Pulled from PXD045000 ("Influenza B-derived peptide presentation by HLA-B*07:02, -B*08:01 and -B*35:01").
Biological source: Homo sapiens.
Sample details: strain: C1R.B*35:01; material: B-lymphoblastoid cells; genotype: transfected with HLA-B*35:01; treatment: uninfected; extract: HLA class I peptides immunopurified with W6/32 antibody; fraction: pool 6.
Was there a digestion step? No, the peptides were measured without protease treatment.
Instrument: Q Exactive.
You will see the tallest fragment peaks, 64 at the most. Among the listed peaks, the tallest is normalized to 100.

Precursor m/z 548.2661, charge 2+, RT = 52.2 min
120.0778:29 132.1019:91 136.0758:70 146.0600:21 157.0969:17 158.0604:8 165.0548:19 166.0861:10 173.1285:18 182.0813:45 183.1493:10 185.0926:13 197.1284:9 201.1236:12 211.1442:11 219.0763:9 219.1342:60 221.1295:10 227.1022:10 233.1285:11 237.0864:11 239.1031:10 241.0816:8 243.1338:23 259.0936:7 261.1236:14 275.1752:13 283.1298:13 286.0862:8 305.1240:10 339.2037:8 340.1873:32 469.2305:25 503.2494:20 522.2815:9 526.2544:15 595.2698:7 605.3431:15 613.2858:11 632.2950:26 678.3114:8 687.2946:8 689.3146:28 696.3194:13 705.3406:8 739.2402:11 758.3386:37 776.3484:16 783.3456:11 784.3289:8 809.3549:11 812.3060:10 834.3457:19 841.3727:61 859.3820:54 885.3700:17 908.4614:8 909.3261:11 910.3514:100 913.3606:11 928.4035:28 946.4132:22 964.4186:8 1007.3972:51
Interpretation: YPLEEGSTSL [confident, 99%]
Mods: none
Formula: C48H74N10O19
Mass error: +4.1 ppm
Share of listed intensity explained: 42%
Cleavages seen: 7 of 9
Taxon: Homo sapiens
Neutral mass: 1094.518 Da
Annotated peaks: 132.10 is y1+, 136.08 is Y immonium, 201.12 is y2-H2O+, 219.13 is y2+, 233.13 is a2+, 261.12 is b2+, 340.19 is int. PLE, 469.23 is int. PLEE, 503.25 is b4+, 526.25 is int. PLEEG, 613.29 is int. PLEEGS, 632.30 is b5+, 689.31 is b6+, 758.34 is b7-H2O+, 776.35 is b7+, 859.38 is b8-H2O+, 946.41 is b9-H2O+, 964.42 is b9+